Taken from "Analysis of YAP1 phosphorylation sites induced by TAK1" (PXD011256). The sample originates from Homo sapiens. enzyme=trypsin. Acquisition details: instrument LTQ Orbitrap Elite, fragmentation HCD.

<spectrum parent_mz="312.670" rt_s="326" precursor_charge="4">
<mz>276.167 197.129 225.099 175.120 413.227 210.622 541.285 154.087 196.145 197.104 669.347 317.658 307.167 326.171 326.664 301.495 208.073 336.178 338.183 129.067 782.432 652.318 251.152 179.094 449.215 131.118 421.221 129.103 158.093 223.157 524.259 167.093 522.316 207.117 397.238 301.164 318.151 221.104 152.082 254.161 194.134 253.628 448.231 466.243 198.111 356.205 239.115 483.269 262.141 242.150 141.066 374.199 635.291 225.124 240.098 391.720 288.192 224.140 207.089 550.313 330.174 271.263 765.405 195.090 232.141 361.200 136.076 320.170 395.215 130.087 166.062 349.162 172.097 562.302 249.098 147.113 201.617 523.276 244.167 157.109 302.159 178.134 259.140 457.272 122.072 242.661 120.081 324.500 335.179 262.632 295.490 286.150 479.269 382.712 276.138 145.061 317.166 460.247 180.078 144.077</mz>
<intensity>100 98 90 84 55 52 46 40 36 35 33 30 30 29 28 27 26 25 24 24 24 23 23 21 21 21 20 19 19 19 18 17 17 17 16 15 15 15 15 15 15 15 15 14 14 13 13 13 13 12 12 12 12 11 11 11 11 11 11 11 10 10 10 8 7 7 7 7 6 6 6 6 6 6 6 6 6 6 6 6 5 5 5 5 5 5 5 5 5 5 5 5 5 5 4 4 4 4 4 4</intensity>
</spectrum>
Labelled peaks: 175.120 is y1, 276.167 is y2, 413.227 is y3, 207.117 is y3(2+), 541.285 is y4, 669.347 is y5, 335.179 is y5(2+), 782.432 is y6, 391.720 is y6(2+), 460.247 is y7(2+), 307.167 is y7(3+), 336.178 is y8(3+), 242.150 is b2, 466.243 is b4, 157.109 is y1-H2O, 158.093 is y1-NH3, 259.140 is y2-NH3, 395.215 is y3-H2O, 198.111 is y3-H2O(2+), 523.276 is y4-H2O, 524.259 is y4-NH3, 262.141 is y4-H2O(2+), 262.632 is y4-NH3(2+), 652.318 is y5-NH3, 326.171 is y5-H2O(2+), 326.664 is y5-NH3(2+), 765.405 is y6-NH3, 382.712 is y6-H2O(2+), 224.140 is b2-H2O, 225.124 is b2-NH3, 448.231 is b4-H2O, 449.215 is b4-NH3, 562.302 is b5-NH3, 320.170 is internal-LSH-H2O, 338.183 is internal-LSH
Peptide call: QLSHLQQHTR
Match confidence: 99%
Calculated mass: 1246.6531 Da
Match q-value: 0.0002
Order not fixed by the main ion series: Q1-L2